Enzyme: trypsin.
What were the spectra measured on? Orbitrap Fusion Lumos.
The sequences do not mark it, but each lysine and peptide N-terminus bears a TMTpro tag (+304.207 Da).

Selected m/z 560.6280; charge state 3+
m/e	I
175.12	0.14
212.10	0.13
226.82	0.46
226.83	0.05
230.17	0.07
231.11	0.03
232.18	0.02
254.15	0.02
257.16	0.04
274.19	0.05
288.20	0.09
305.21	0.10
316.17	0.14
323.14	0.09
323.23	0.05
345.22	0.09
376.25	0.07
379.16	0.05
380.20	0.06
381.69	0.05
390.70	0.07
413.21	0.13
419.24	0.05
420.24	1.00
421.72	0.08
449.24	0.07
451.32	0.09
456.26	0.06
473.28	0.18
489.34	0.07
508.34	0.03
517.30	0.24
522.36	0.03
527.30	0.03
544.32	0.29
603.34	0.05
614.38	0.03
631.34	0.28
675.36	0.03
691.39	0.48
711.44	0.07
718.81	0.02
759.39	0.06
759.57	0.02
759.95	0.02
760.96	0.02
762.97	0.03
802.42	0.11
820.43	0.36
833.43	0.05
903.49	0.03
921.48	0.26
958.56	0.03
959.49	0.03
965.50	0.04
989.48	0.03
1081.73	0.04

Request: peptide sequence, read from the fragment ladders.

With a charge of 3+, the precursor at m/z 560.6280 amounts to 1678.862 Da as a neutral molecule.

y series | from C-terminus | start H2O + H+ (19.018):
y1 175.12: +156.10 = R
y2 274.19: +99.07 = V
y3 345.22: +71.03 = A
y4 473.28: +128.06 = Q
y5 544.32: +71.04 = A
y6 691.39: +147.07 = F
y7 820.43: +129.04 = E
y8 921.48: +101.05 = T
What is left from the last y ion to MH+: 758.39 = a gap, left open

b ions read from the N-terminal end; the starting point is a proton (1.007):
b1 420.24: +419.23 = D with the terminal +304.21
b2 517.30: +97.06 = P
b3 631.34: +114.04 = N
b4 759.39: +128.05 = Q
b6 989.48: +230.09 = perhaps E + T, or M + V (order unknown)

Match = DPNQTEFAQAVR, mass (calc.) = 1678.860 Da.

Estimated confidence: 99%
Peaks accounted for:
175.12  y1+
212.10  internal-PN
257.16  y2-NH3+
274.19  y2+
305.21  tag ion
345.22  y3+
420.24  b1+
456.26  y4-NH3+
473.28  y4+
517.30  b2+
527.30  y5-NH3+
544.32  y5+
603.34  a3+
631.34  b3+
691.39  y6+
759.39  b4+
802.42  y7-H2O+
820.43  y7+
921.48  y8+
989.48  b6+